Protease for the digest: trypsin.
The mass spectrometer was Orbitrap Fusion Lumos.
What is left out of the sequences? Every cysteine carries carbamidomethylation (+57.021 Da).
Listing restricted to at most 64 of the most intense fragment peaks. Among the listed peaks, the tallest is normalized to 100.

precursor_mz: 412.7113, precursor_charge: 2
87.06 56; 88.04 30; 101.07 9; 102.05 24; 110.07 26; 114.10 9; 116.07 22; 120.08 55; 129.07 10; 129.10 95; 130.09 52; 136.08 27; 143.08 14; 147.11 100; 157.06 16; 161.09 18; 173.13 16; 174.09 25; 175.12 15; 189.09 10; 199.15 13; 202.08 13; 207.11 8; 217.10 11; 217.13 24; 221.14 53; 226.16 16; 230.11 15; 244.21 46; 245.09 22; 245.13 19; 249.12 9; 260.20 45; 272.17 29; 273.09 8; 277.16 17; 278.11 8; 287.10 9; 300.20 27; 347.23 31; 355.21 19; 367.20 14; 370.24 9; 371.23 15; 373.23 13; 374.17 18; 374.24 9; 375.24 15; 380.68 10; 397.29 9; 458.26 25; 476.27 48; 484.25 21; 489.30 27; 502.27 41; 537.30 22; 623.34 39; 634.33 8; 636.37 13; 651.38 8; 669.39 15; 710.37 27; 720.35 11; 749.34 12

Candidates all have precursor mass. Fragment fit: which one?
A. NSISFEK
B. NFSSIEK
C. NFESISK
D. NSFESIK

The answer is NSFESIK, option D. How many b and y ions match? 4 for A, 3 for B, 3 for C and 7 for D.

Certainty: very high, 99%
Ion assignments: 147.11 y1; 129.10 y1-H2O; 87.06 a1; 120.08 imm. F; 130.09 y1-NH3; 476.27 y4; 260.20 y2; 623.34 y5; 347.23 y3; 710.37 y6; 458.26 y4-H2O; 174.09 a2; 102.05 imm. E; 202.08 b2